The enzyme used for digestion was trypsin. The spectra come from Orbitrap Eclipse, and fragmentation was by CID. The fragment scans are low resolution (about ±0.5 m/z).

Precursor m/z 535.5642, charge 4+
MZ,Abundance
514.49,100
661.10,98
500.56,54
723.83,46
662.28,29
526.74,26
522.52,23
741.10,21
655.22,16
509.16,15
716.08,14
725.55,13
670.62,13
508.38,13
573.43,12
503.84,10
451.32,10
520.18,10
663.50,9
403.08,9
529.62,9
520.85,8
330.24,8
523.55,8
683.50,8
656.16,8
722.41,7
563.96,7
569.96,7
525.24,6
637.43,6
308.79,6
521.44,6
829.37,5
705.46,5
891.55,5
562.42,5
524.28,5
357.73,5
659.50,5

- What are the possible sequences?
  {"[TMTpro]-SANQLDK[TMTpro]DHAK[TMTpro]": 0.99}

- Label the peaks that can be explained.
  y3^2+ (330.24), y5^3+ (403.08), y1 (451.32), y2 (522.52), y2 M+1 (523.55), y3 (659.50), y6^2+ (661.10), b7^2+ (683.50), b4 (705.46), b8^2+ (741.10)

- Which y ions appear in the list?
  y1, y2, y3, y5 and y6.

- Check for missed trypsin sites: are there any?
  The missed-cleavage count is 1, with no cut after K7.

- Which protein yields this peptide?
  Protein MTSS 2 (Mtss2, Q6P9S0), residues 117 to 127.